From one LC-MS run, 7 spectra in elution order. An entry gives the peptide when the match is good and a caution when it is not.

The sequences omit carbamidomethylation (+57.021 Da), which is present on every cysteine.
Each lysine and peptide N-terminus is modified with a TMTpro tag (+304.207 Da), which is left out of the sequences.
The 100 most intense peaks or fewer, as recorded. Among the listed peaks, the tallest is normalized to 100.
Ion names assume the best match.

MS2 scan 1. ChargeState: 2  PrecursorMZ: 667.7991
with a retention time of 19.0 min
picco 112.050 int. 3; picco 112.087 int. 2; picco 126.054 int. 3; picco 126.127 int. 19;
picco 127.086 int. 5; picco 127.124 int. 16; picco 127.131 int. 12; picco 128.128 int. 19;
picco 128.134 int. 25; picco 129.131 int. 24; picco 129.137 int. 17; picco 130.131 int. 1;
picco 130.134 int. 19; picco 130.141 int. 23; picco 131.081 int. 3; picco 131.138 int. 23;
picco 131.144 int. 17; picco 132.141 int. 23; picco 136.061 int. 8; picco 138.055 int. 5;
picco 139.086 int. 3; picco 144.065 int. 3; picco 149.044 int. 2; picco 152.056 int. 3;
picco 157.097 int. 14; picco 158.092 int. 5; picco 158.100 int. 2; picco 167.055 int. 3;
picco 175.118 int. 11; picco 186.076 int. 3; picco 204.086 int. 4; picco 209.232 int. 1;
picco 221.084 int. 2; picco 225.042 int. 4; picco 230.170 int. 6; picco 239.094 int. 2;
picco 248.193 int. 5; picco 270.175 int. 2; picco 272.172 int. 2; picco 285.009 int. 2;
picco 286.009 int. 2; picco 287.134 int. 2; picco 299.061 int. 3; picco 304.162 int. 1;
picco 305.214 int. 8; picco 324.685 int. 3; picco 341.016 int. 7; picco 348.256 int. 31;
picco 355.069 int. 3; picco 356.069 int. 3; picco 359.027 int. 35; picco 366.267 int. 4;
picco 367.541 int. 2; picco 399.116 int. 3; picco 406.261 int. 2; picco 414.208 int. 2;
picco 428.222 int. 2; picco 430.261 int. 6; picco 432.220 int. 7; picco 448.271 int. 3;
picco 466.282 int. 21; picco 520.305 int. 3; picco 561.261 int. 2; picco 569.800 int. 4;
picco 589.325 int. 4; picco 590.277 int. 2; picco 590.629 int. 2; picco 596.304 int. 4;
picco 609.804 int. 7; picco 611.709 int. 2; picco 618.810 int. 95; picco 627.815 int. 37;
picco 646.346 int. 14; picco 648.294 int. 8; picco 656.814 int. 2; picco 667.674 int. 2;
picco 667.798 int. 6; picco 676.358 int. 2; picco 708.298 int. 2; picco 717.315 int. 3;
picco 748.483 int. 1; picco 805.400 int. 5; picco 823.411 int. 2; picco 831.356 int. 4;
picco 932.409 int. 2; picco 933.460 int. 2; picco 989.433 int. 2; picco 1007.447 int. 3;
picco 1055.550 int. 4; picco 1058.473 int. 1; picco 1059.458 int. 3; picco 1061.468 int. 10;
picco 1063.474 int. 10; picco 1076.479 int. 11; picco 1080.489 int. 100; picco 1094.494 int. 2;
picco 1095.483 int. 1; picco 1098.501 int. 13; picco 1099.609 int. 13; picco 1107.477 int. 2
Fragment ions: 112.087: immonium R-NH3; 126.127: reporter ion; 127.124: reporter ion; 127.131: reporter ion; 128.128: reporter ion; 128.134: reporter ion; 129.131: reporter ion; 129.137: reporter ion; 130.131: reporter ion; 130.134: reporter ion; 130.141: reporter ion; 131.138: reporter ion; 131.144: reporter ion; 132.141: reporter ion; 158.092: y1-NH3; 175.118: y1; 287.134: y2-NH3; 304.162: y2; 305.214: intact tag; 406.261: b1; 414.208: y3-H2O; 432.220: y3; 520.305: b2; 561.261: y4; 589.325: b3-H3PO4; 618.810: prec-H3PO4^2+; 648.294: y5; 667.798: prec^2+; 676.358: b4-H3PO4; 717.315: y6-H3PO4; 805.400: b5-H3PO4; 831.356: y7-H3PO4; 933.460: b6-H3PO4
Top hit: TNS[Phospho]SEQER
Confidence in the match: very strong, 98%

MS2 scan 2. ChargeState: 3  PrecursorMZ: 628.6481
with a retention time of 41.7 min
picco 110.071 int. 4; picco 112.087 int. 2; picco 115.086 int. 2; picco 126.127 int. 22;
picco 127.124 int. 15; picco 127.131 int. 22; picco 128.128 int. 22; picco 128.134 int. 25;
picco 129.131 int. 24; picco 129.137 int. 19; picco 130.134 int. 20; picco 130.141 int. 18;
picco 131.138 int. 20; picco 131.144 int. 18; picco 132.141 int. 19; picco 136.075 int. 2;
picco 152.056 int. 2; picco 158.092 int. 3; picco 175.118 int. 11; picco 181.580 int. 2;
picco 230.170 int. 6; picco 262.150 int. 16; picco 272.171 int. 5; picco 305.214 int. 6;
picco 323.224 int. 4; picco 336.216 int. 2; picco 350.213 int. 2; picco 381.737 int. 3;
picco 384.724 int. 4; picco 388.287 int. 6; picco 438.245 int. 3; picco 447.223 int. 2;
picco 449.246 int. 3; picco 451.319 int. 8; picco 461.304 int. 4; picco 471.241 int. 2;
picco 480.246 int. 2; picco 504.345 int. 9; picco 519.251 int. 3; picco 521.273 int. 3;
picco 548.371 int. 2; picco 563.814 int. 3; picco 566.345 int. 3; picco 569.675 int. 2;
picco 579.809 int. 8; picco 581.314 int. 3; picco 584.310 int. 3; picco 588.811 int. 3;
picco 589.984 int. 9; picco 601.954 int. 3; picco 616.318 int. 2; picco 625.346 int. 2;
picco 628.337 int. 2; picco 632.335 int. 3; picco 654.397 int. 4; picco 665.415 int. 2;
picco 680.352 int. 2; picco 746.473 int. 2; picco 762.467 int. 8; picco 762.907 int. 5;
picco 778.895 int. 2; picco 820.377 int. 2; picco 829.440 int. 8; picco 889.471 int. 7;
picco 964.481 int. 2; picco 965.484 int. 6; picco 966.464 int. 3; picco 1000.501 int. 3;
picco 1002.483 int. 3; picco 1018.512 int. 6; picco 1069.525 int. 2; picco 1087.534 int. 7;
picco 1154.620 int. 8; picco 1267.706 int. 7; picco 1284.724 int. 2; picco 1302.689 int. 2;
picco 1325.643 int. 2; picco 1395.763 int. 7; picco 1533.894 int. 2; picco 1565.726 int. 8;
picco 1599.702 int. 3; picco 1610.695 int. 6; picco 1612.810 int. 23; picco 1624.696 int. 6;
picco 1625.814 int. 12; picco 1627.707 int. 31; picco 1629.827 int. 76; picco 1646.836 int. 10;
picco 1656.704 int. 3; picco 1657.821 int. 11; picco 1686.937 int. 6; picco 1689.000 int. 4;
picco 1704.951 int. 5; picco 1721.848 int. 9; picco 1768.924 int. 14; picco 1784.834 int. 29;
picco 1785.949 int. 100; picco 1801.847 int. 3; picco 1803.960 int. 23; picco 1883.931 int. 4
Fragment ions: 110.071: immonium H; 112.087: immonium R-NH3; 126.127: reporter ion; 127.124: reporter ion; 127.131: reporter ion; 128.128: reporter ion; 128.134: reporter ion; 129.131: reporter ion; 129.137: reporter ion; 130.134: reporter ion; 130.141: reporter ion; 131.138: reporter ion; 131.144: reporter ion; 132.141: reporter ion; 158.092: y1-NH3; 175.118: y1; 262.150: y2; 305.214: intact tag; 350.213: b3^2+; 384.724: b4-H3PO4^2+; 449.246: b5-H3PO4^2+; 519.251: y4; 521.273: b7-H3PO4^2+; 632.335: y5; 762.907: b11-H3PO4^2+; 889.471: y8; 1000.501: y9-H2O; 1018.512: y9; 1087.534: y10-H3PO4; 1154.620: b8-H3PO4; 1267.706: b9-H3PO4; 1325.643: y12-H3PO4; 1395.763: b10-H3PO4; 1883.931: prec
Top hit: RTHS[Phospho]EGSLLQESR
Confidence in the match: very strong, 99%

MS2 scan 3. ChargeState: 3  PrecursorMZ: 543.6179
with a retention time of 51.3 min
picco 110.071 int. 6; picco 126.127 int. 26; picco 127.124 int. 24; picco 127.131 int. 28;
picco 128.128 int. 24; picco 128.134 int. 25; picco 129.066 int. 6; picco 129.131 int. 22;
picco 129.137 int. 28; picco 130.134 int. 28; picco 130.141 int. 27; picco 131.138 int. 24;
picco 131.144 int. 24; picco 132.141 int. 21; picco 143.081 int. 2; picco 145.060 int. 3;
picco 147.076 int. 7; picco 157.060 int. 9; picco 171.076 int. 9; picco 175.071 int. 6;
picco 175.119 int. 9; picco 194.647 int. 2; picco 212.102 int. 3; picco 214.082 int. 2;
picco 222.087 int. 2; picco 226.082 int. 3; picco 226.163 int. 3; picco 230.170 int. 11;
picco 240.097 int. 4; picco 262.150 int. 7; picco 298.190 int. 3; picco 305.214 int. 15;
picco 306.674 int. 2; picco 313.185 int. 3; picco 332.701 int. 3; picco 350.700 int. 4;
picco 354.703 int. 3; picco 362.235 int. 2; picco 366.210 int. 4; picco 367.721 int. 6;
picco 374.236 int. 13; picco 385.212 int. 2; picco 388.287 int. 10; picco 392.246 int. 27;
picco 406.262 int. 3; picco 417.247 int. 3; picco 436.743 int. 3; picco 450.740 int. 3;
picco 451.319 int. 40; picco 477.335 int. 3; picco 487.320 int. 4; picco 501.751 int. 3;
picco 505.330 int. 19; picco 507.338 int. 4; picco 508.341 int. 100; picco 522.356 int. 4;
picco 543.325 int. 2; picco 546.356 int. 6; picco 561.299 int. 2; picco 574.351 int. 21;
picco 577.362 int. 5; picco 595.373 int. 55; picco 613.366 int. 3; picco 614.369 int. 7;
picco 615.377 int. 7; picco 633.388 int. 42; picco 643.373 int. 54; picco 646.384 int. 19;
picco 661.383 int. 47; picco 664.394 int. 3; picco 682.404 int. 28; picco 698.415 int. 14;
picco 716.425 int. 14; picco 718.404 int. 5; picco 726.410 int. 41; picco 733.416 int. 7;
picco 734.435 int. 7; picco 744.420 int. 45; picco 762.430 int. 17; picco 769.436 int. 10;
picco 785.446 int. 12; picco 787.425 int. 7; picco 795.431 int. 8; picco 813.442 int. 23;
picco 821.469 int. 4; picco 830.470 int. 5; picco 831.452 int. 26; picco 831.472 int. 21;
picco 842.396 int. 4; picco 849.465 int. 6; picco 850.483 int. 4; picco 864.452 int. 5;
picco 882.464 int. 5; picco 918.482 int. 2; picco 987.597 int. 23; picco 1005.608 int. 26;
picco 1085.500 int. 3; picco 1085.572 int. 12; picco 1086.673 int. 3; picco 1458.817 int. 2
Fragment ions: 126.127: reporter ion; 127.124: reporter ion; 127.131: reporter ion; 128.128: reporter ion; 128.134: reporter ion; 129.131: reporter ion; 129.137: reporter ion; 130.134: reporter ion; 130.141: reporter ion; 131.138: reporter ion; 131.144: reporter ion; 132.141: reporter ion; 226.163: y1^2+; 298.190: y3^2+; 305.214: intact tag; 332.701: y4-H2O^2+; 392.246: b1; 451.319: y1; 477.335: a2; 487.320: b2-H2O; 505.330: b2; 508.341: y2; 574.351: b3-H3PO4; 577.362: y3-H2O; 595.373: y3; 661.383: b4-H3PO4; 664.394: y4-H2O; 682.404: y4; 762.430: b5-H3PO4; 769.436: y5; 842.396: b5-H2O; 849.465: b6-H3PO4
Top hit: SLS[Phospho]STSSSGK
Confidence in the match: strong, 90%
Close rivals: SLSS[Phospho]TSSSGK - very weak, 10%
These differ only in where the modification sits.

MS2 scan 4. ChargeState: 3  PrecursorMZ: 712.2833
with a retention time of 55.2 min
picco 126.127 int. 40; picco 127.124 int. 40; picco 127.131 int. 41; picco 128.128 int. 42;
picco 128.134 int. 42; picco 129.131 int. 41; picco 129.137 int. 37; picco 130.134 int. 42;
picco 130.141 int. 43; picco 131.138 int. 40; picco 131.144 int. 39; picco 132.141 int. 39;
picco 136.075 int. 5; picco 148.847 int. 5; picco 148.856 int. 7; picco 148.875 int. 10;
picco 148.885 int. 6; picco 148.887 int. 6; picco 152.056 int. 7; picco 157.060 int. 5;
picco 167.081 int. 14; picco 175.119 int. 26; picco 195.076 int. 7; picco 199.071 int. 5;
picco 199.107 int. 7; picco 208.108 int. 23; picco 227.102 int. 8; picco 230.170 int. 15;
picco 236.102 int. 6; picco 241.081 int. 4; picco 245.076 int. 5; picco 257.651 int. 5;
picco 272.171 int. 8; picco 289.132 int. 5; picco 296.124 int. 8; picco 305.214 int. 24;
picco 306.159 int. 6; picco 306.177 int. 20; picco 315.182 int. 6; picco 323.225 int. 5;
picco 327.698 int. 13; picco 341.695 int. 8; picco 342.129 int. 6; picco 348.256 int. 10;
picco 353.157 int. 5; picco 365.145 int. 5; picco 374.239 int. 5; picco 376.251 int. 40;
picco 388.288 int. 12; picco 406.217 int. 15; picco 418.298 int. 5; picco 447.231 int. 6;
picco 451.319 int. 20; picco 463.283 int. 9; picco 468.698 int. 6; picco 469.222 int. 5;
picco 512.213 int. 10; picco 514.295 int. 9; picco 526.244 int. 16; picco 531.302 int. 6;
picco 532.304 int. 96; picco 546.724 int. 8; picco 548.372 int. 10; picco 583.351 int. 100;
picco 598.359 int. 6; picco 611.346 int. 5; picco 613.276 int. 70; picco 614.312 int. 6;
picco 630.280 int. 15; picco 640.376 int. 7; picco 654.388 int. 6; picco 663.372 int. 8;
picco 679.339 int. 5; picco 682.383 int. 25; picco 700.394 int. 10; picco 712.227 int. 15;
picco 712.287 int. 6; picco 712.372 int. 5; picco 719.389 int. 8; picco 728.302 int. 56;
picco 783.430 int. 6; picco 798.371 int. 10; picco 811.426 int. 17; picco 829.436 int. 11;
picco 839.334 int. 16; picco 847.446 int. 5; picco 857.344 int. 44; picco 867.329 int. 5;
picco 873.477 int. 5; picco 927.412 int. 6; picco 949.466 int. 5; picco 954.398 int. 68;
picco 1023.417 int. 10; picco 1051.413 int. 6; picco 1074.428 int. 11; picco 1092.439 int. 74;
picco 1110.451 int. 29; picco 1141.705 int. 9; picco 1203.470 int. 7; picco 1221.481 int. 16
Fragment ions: 126.127: reporter ion; 127.124: reporter ion; 127.131: reporter ion; 128.128: reporter ion; 128.134: reporter ion; 129.131: reporter ion; 129.137: reporter ion; 130.134: reporter ion; 130.141: reporter ion; 131.138: reporter ion; 131.144: reporter ion; 132.141: reporter ion; 136.075: immonium Y; 175.119: y1; 199.107: int. PE-CO; 227.102: int. PE; 245.076: int. ED; 289.132: y2-NH3; 305.214: intact tag; 306.159: y2; 342.129: int. PED; 348.256: a1; 376.251: b1; 463.283: b2; 468.698: y8-H2O^2+; 469.222: y3; 512.213: y9-H3PO4^2+; 526.244: y4; 532.304: b3-H3PO4; 613.276: y5; 630.280: b3; 700.394: b5-H3PO4; 712.287: prec^3+; 728.302: y6; 798.371: b5; 829.436: b6-H3PO4; 839.334: y7-H2O; 857.344: y7; 927.412: b6; 954.398: y8; 1023.417: y9-H3PO4; 1110.451: y10-H3PO4
Top hit: ASS[Phospho]PAESS[Phospho]PEDSGYMR
Confidence in the match: strong, 95%

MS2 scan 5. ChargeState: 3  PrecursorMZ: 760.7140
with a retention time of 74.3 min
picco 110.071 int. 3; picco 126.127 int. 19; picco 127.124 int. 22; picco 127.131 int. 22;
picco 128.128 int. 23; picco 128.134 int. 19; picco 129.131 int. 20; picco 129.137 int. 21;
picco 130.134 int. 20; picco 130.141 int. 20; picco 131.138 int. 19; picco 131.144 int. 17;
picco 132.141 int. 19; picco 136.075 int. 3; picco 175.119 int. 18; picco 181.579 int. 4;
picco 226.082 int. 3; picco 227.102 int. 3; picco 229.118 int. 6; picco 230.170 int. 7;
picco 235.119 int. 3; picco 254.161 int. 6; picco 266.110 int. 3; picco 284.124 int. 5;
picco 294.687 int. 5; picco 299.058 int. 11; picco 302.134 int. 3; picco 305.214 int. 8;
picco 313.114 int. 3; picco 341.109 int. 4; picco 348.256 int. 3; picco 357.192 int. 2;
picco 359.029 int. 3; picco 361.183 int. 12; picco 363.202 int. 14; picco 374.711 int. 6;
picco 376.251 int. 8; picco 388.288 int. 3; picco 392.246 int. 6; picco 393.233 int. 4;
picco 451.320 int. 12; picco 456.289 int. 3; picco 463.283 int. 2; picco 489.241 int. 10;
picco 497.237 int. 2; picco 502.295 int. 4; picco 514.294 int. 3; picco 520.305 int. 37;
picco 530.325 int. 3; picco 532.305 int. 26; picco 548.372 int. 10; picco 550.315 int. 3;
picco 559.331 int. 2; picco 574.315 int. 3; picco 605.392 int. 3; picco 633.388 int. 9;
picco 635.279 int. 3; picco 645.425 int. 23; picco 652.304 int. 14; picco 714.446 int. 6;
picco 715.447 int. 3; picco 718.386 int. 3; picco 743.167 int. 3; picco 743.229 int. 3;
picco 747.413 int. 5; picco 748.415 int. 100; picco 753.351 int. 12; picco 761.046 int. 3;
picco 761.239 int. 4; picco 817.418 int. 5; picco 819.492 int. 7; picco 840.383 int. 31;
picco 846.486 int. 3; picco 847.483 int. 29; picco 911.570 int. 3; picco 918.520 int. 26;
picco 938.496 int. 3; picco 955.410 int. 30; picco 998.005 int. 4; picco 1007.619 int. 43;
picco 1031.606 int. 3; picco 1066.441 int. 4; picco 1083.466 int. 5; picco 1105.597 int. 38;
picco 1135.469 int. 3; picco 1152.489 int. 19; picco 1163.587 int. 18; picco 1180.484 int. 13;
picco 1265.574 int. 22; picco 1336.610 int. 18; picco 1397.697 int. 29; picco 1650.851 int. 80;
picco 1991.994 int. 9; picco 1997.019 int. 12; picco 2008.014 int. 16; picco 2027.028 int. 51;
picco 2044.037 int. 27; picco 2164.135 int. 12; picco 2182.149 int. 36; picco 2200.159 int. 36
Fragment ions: 110.071: immonium H; 126.127: reporter ion; 127.124: reporter ion; 127.131: reporter ion; 128.128: reporter ion; 128.134: reporter ion; 129.131: reporter ion; 129.137: reporter ion; 130.134: reporter ion; 130.141: reporter ion; 131.138: reporter ion; 131.144: reporter ion; 132.141: reporter ion; 175.119: y1; 305.214: intact tag; 348.256: a1; 376.251: b1; 393.233: b5-H3PO4^2+; 463.283: b2; 532.305: b3-H3PO4; 817.418: y13-NH3^2+; 1163.587: y9; 1397.697: y11; 1650.851: y13
Top hit: ASS[Phospho]PRPHPEFLQTLCR
Confidence in the match: strong, 90%

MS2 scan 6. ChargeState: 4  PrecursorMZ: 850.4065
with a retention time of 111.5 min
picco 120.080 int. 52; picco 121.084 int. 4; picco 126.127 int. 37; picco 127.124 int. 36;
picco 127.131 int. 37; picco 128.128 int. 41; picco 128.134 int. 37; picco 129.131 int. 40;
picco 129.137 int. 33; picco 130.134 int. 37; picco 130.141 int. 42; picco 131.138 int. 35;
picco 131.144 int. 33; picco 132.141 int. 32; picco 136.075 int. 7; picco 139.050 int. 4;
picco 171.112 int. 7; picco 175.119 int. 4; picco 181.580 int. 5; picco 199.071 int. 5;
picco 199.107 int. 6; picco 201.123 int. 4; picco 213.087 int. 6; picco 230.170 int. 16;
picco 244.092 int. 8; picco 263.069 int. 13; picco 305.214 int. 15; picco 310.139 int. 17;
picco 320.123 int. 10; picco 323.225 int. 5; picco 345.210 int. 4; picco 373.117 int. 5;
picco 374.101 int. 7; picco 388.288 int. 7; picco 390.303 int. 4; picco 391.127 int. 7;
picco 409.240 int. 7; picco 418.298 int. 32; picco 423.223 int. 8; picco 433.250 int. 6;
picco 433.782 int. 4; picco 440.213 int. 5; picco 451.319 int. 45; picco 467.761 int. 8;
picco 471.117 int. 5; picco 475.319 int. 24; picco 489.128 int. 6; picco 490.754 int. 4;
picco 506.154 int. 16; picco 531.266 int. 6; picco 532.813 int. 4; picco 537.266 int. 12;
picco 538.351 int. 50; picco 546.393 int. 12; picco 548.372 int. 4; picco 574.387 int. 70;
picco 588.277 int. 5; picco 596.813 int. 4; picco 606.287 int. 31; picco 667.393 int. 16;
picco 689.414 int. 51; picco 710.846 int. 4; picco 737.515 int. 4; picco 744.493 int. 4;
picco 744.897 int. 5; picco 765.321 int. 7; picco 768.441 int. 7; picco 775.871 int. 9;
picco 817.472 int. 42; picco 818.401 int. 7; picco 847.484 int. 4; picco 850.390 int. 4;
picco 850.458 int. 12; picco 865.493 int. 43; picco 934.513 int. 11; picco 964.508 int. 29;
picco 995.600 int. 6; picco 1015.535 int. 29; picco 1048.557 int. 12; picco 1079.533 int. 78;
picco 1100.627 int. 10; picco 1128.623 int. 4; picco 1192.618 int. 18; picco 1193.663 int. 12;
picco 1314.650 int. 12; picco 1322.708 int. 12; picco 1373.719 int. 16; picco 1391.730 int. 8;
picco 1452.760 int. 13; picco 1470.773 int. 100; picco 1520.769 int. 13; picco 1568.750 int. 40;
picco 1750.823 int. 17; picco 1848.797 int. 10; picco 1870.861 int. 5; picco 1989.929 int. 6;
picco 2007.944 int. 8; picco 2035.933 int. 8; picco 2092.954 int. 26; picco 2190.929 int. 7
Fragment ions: 120.080: immonium F; 121.084: immonium F iso1; 126.127: reporter ion; 127.124: reporter ion; 127.131: reporter ion; 128.128: reporter ion; 128.134: reporter ion; 129.131: reporter ion; 129.137: reporter ion; 130.134: reporter ion; 130.141: reporter ion; 131.138: reporter ion; 131.144: reporter ion; 132.141: reporter ion; 171.112: int. TP-CO; 199.107: int. TP; 213.087: int. PD; 244.092: int. DQ; 263.069: int. M[Oxidation]D; 305.214: intact tag; 310.139: int. PPD; 320.123: int. FGD; 390.303: a1; 391.127: int. DQM[Oxidation]; 418.298: b1; 423.223: int. PPDL; 433.250: y5^2+; 440.213: int. PDLN; 451.319: y1; 467.761: y6-H3PO4^2+; 475.319: b2; 506.154: int. DQM[Oxidation]D; 537.266: int. PPDLN; 538.351: y2; 546.393: a3; 574.387: b3; 667.393: y3; 689.414: b4; 768.441: y4; 775.871: y11-H2O^2+; 817.472: b5; 847.484: y5-H2O; 865.493: y5; 934.513: y6-H3PO4; 964.508: b6; 1015.535: b7-CH4SO; 1048.557: y7-H3PO4; 1079.533: b7; 1128.623: b8-CH4SO; 1192.618: b8; 1373.719: y10-H3PO4; 1470.773: y11-H3PO4; 1568.750: y11; 2007.944: b16-NH3
Top hit: LGVDQM[Oxidation]DLFGDMSTPPDLNS[Phospho]PTESK
Confidence in the match: very strong, 99%

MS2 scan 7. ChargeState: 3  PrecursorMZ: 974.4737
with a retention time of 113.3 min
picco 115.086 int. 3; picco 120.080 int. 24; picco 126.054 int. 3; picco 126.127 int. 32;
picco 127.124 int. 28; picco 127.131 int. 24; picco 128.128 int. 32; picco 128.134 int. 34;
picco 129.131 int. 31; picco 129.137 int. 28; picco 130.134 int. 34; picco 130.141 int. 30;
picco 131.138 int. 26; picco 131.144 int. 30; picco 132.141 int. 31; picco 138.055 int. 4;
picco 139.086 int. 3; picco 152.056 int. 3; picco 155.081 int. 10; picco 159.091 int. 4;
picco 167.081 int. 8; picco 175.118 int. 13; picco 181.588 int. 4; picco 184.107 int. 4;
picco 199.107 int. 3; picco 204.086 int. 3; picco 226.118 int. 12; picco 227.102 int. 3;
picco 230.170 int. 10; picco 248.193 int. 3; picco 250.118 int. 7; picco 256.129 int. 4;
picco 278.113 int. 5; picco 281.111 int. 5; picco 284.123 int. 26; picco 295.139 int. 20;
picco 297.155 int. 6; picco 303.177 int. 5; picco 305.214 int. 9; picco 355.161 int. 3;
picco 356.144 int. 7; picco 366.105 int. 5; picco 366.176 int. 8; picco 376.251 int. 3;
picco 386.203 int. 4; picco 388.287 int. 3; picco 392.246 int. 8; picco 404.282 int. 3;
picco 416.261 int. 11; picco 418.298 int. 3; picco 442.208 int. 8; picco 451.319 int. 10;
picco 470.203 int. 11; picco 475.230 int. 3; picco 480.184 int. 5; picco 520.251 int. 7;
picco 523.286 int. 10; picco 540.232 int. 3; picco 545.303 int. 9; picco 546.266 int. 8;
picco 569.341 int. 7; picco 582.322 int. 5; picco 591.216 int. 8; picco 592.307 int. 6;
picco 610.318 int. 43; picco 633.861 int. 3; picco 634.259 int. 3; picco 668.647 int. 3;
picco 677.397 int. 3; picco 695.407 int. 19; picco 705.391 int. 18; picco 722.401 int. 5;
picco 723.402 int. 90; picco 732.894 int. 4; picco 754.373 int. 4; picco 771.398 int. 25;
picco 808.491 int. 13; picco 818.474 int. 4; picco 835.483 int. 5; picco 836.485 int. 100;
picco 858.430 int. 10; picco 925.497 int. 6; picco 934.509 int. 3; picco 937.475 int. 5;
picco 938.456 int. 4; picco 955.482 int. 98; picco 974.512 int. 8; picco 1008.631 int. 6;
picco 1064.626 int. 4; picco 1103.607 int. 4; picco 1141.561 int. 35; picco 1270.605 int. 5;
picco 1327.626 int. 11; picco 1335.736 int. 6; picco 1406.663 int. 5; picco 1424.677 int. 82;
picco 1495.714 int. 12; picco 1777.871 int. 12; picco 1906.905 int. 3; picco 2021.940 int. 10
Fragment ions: 126.127: reporter ion; 127.124: reporter ion; 127.131: reporter ion; 128.128: reporter ion; 128.134: reporter ion; 129.131: reporter ion; 129.137: reporter ion; 130.134: reporter ion; 130.141: reporter ion; 131.138: reporter ion; 131.144: reporter ion; 132.141: reporter ion; 155.081: int. PG; 159.091: immonium W; 175.118: y1; 199.107: int. PT; 226.118: int. PQ; 227.102: int. PE; 284.123: int. PGE; 297.155: int. PQA; 303.177: y3; 305.214: intact tag; 355.161: int. APGE; 356.144: int. PEE; 366.105: int. PTS[Phospho]; 386.203: y7^2+; 392.246: b1; 416.261: y4; 470.203: int. PGEW; 523.286: b2; 540.232: int. PSPEE; 545.303: y5; 582.322: a3; 591.216: int. PTS[Phospho]PQ; 592.307: b3-H2O; 610.318: b3; 695.407: a4; 705.391: b4-H2O; 723.402: b4; 754.373: y7-NH3; 771.398: y7; 808.491: a5; 818.474: b5-H2O; 836.485: b5; 858.430: y8; 937.475: y9-H2O; 938.456: y9-NH3; 955.482: y9; 1103.607: b8-H3PO4; 1141.561: y10; 1270.605: y11; 1327.626: y12; 1406.663: y13-H2O; 1424.677: y13; 1495.714: y14
Top hit: SMSLIPTS[Phospho]PQAPGEWPSPEELGAR
Confidence in the match: moderate, 75%
Close rivals: SMSLIPT[Phospho]SPQAPGEWPSPEELGAR - very weak, 25%
These differ only in where the modification sits.

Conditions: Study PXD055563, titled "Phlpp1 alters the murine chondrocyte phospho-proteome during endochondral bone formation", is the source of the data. Sample origin: Mus musculus. Sample details: material: chondrocytes; extract: phosphopeptide enriched (Fe-NTA); fraction: 11. Proteins were cut into peptides with trypsin. The experiment used Orbitrap Fusion Lumos as its mass spectrometer.